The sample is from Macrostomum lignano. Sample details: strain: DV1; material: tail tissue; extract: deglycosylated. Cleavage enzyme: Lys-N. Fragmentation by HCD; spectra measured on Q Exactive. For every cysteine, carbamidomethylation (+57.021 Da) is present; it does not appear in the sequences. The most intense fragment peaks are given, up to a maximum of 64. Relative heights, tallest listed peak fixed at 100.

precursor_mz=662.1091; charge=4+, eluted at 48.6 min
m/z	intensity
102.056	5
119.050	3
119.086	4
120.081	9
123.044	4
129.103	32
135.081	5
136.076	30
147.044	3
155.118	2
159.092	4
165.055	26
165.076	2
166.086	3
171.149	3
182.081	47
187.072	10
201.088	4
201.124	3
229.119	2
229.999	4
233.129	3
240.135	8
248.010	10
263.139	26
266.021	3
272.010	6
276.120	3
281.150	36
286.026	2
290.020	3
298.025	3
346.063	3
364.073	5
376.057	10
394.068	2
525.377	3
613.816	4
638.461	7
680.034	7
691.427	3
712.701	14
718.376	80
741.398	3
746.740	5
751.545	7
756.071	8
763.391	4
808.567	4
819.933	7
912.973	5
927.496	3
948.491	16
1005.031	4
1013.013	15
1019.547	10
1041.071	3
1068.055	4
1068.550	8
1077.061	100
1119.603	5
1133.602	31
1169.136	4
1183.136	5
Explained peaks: 182.08 [y1] | 281.15 [y2] | 927.50 [b8] | 741.40 [b13^2] | 1019.55 [b18^2] | 680.03 [b18^3] | 1077.06 [b19^2] | 718.38 [b19^3] | 1133.60 [b20^2] | 756.07 [b20^3] | 1183.14 [b21^2] | 263.14 [y2-18] | 240.14 [b2-18] | 1068.06 [b19-18^2] | 1068.55 [b19-17^2] | 201.09 [int. EA] | 201.12 [int. VT] | 229.12 [int. ID] | 102.06 [imm E] | 136.08 [imm Y] | 159.09 [imm W]
First choice: KEAWLAIDRQGRGQVTIDDLVVY
ID confidence: probable
Alternative assignments: none in contention
Modifications: none
Explained intensity: 61%
Bond coverage: 7 of 22
Organism: Macrostomum lignano
Measured neutral mass: 2644.407 Da
Termini: one end was not made by the enzyme